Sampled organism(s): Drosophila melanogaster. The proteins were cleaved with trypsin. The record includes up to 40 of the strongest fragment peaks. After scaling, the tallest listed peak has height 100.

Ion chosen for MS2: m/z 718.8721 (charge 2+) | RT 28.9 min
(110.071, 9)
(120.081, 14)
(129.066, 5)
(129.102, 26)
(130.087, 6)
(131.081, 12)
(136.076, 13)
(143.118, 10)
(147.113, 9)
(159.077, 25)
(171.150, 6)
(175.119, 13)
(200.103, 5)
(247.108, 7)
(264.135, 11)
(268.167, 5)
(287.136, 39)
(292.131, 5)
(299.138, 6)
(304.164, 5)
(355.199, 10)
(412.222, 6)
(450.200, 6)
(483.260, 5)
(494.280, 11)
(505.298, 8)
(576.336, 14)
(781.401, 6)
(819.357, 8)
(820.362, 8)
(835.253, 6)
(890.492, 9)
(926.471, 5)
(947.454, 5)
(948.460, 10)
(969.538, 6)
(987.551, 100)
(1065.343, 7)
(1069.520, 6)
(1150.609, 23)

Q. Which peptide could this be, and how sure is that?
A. SAQYPSNLASASLK - 99%

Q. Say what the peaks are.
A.
y1-H2O 129.102
y1-NH3 130.087
a2 131.081
Y immonium 136.076
y1 147.113
b2 159.077
int. AQ 200.103
int. QY-CO 264.135
b3 287.136
int. QY 292.131
int. PSN 299.138
int. PSNL 412.222
b4 450.200
int. PSNLA 483.260
y10(2+) 494.280
y5 505.298
y6 576.336
y9 890.492
y10-H2O 969.538
y10 987.551
y11 1150.609

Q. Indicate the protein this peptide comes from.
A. AT01533p (Tmem214, Q9VKM7), residues 160 to 173.